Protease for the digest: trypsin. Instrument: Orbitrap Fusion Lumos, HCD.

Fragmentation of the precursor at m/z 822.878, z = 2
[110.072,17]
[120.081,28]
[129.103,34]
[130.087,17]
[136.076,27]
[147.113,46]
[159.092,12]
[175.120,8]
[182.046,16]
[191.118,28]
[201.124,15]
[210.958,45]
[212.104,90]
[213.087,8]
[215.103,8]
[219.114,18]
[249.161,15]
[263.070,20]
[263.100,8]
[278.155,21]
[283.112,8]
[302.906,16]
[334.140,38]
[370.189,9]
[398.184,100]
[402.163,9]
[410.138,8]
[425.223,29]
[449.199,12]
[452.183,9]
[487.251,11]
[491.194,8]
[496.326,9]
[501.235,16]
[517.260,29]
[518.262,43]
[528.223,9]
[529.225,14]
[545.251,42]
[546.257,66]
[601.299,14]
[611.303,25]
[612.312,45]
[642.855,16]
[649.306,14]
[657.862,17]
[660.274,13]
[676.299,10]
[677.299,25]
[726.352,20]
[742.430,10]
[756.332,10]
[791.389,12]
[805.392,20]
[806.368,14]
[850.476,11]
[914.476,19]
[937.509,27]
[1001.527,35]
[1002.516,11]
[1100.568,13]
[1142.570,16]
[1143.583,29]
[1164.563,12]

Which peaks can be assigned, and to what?
int(M[Oxidation]HL) 398.18, y1 147.11, b3 334.14, y1-H2O 129.10, a2 191.12, imm F 120.08, imm Y 136.08, y9-CH4SO 937.51, y8 914.48, b2 219.11, imm H 110.07, y1-NH3 130.09, y10 1164.56, y8-CH4SO 850.48, y6 742.43, y4 496.33, int(FDM[Oxidation]) 410.14

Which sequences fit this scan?
AFDM[Oxidation]YSGDVM[Oxidation]HLVK
Reliability: 0.99